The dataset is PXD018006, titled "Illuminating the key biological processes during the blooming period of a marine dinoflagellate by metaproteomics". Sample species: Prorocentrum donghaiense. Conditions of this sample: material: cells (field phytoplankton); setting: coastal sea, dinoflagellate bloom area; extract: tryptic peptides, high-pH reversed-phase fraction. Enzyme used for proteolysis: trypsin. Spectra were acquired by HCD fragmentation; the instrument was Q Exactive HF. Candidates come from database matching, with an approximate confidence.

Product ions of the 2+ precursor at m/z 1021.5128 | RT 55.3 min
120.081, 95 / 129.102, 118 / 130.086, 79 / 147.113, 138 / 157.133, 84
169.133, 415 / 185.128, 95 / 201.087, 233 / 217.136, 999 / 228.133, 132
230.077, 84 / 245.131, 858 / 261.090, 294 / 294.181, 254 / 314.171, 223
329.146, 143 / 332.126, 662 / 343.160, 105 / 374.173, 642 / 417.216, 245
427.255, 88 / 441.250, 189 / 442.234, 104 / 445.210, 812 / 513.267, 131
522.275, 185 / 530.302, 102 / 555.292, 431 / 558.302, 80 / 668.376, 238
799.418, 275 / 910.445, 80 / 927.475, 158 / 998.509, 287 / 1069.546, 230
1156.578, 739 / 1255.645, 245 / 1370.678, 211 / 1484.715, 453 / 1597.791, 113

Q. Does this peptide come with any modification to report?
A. No, none.

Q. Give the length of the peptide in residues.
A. Peptide length = 18 residues.

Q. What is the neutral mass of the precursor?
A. Using (m/z − 1.00728) × 2, the mass is 2041.011 Da.

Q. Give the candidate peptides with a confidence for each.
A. IMEAINDVSAAQMLNFFK
Reliability: 0.90

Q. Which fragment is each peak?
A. Imm-F 120.081, y1-H2O 129.102, y1-NH3 130.086, y1 147.113, int(AI-CO) 157.133, int(AI) 185.128, int(EA) 201.087, a2 217.136, int(IN) 228.133, int(ND) 230.077, b2 245.131, int(ME) 261.090, y2 294.181, int(EAI) 314.171, int(NDV) 329.146, int(MEA) 332.126, int(IND) 343.160, b3 374.173, a4 417.216, y3 441.250, b4 445.210, y4 555.292, y5 668.376, y6 799.418, y7-NH3 910.445, y7 927.475, y8 998.509, y9 1069.546, y10 1156.578, y11 1255.645, y12 1370.678, y13 1484.715, y14 1597.791